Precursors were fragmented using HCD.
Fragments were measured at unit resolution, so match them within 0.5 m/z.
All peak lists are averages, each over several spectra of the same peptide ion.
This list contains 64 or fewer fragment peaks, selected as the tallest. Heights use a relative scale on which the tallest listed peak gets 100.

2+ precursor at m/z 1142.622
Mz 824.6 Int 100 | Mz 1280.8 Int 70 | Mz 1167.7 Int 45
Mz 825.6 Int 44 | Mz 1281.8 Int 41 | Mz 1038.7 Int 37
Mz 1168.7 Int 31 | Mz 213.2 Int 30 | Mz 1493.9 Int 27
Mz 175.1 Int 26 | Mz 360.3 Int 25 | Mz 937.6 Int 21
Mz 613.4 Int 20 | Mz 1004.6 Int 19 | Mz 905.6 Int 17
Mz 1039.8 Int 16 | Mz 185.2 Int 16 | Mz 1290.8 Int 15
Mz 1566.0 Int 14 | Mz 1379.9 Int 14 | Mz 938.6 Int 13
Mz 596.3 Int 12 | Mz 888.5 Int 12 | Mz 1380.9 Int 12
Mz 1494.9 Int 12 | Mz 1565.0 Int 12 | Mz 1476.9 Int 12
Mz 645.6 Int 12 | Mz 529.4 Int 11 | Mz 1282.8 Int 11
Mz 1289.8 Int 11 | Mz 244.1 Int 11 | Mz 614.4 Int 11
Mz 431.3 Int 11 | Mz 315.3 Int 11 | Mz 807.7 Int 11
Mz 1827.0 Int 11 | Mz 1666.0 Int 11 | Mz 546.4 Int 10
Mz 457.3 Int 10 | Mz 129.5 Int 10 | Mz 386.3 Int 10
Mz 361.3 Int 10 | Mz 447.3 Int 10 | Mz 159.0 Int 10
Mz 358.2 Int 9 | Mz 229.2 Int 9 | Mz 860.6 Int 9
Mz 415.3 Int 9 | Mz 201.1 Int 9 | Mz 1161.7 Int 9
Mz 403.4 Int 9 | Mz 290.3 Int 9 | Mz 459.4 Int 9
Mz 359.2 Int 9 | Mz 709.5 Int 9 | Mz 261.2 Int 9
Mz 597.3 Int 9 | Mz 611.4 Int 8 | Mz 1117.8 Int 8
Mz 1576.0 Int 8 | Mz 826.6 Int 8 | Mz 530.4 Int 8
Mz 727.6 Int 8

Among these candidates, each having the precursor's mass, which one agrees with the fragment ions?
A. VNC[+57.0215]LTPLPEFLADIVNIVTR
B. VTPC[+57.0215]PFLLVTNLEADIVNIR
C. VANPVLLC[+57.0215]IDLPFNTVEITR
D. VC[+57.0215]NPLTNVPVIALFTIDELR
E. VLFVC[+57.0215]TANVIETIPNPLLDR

E = VLFVC[+57.0215]TANVIETIPNPLLDR. Matches (b and y ions) = 1 for A, 4 for B, 2 for C, 4 for D and 20 for E.

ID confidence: 99%
Identified fragments: y1 (175.1) | y2 (290.3) | y3 (403.4) | y5 (613.4) | y6 (727.6) | y7 (824.6) | y8 (937.6) | y9 (1038.7) | y10 (1167.7) | y11 (1280.8) | y12 (1379.9) | y13 (1493.9) | y14 (1565.0) | y15 (1666.0) | b2 (213.2) | b3 (360.3) | b4 (459.4) | b8 (905.6) | b9 (1004.6) | b10 (1117.8) | y3-NH3 (386.3) | y6-H2O (709.5) | y13-NH3 (1476.9) | b8-NH3 (888.5) | a2 (185.2) | a4 (431.3) | y7 isotope (825.6) | y8 isotope (938.6) | y9 isotope (1039.8) | y10 isotope (1168.7) | y11 isotope (1281.8) | y12 isotope (1380.9) | y13 isotope (1494.9) | y14 isotope (1566.0)